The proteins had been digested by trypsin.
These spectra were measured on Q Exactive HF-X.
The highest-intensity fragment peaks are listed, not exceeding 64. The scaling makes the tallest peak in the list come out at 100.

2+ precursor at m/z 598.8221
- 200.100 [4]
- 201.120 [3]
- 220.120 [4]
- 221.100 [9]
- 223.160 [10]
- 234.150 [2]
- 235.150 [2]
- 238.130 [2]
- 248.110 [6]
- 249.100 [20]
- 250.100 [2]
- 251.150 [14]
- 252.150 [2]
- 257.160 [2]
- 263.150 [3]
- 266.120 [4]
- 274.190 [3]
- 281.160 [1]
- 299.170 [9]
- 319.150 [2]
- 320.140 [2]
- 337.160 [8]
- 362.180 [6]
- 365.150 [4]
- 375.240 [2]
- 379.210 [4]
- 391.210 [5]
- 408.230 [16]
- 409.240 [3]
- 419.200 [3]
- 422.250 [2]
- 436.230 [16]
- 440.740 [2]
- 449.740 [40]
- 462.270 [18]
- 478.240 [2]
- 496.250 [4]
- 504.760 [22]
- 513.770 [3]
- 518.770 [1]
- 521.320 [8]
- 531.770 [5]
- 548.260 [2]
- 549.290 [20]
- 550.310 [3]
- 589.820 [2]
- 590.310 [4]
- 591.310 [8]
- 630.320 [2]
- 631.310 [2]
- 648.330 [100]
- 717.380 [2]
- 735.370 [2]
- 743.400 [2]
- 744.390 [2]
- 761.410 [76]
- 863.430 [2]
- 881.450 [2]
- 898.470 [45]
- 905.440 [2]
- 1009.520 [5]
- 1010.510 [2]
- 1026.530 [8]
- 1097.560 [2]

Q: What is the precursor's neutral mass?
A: First m/z − 1.00728, then × 2: 1195.630 Da.

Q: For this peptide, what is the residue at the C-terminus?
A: Arginine (R).

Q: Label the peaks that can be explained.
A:
ion	m/z
y_2	274.190
y_3	375.240
y_4	462.270
y_5	591.310
y_6	648.330
y_7	761.410
y_8	898.470
y_8++	449.740
y_9	1026.530
y_9++	513.770
y_10	1097.560
y_10++	549.290
b_3	299.170
b_4	436.230
b_7	735.370
y_2-NH3	257.160
y_6-H2O	630.320
y_6-NH3	631.310
y_7-H2O	743.400
y_7-NH3	744.390
y_8-NH3	881.450
y_8-H2O++	440.740
y_9-NH3	1009.520
y_9-H2O++	504.760
b_3-H2O	281.160
b_4-NH3	419.200
b_7-H2O	717.380
b_9-H2O	905.440
p-H2O++	589.820
p-NH3++	590.310
int(HL)	251.150
int(AQH)	337.160
int(QHL)	379.210

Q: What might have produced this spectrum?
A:
* VAQHLGESTVR, 0.99